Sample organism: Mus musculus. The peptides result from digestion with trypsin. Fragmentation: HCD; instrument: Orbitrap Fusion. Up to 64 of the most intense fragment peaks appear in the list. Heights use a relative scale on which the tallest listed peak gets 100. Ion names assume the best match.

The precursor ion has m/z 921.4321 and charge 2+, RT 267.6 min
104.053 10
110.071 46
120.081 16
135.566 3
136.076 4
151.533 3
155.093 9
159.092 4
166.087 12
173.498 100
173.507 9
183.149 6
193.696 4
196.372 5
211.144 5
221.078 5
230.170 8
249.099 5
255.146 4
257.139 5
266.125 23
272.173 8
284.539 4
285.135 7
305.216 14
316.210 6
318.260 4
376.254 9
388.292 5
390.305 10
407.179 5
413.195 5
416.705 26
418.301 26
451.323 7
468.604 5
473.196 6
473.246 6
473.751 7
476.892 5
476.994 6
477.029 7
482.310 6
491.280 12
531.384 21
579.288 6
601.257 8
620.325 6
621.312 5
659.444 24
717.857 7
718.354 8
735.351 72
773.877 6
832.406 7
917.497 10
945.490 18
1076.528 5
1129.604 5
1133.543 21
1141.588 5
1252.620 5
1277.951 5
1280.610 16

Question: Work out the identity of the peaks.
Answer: 104.053 [imm. M] | 110.071 [imm. H] | 120.081 [imm. F] | 166.087 [y1] | 305.216 [cleaved tag] | 376.254 [b1] | 407.179 [y3-H2O] | 413.195 [int FHQ] | 473.196 [int MGFH] | 491.280 [b2] | 620.325 [b3] | 735.351 [b4] | 832.406 [b5] | 917.497 [a6] | 945.490 [b6] | 1076.528 [b7] | 1133.543 [b8] | 1252.620 [a9] | 1280.610 [b9]

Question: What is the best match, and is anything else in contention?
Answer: (tmtpro)-ADEDPIMGFHQMF - 0.99

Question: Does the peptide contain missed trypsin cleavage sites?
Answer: No.